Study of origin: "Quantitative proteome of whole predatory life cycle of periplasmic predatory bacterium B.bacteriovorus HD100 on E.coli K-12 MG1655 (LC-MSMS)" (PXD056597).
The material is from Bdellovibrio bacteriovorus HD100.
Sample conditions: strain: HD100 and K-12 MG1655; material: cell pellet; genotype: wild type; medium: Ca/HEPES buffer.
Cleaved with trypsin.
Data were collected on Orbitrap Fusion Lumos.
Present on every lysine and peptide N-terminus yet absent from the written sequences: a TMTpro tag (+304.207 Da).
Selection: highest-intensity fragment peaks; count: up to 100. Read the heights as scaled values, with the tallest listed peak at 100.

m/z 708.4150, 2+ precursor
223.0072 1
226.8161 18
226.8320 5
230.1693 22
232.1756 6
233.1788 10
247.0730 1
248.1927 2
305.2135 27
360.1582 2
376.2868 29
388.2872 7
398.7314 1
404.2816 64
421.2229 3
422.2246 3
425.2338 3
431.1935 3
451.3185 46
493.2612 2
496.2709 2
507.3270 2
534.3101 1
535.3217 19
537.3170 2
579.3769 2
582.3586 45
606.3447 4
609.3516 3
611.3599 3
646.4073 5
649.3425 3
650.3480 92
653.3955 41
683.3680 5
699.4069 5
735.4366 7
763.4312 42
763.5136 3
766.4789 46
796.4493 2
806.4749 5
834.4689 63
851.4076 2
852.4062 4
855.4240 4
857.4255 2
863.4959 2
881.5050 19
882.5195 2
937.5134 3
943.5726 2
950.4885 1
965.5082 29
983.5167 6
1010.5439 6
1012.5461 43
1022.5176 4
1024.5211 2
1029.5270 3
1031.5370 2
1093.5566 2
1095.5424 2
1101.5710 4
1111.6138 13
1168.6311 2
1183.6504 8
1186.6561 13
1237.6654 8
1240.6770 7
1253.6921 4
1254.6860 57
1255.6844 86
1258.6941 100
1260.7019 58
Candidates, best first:
* VMDLAMK (prob. 99%)
Modifications: only the fixed ones; Formula: C50[13C]14H112N10[15N]4O16S2; Precursor error: -1.3 ppm; Cleavages seen: 6 of 6; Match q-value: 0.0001; From protein: Propionyl-CoA carboxylase beta chain (pccB, Q6MGR4); Position in protein: 119-125; Taxon: Bdellovibrio bacteriovorus; Stretches of unproven order: none
Peaks accounted for:
- b3, 650.35
- b1, 404.28
- b5, 834.47
- y1, 451.32
- y4, 766.48
- y2, 582.36
- y6, 1012.55
- b4, 763.43
- y3, 653.40
- b6, 965.51
- a1, 376.29
- tag ion, 305.21
- b2, 535.32
- y5, 881.51
- a4, 735.44
- a5, 806.47
- parent-H2O^2, 699.41
- a6, 937.51
- int. MDLA, 431.19
- a2, 507.33
- y5-H2O, 863.50
- int. MDL, 360.16
- int. MD, 247.07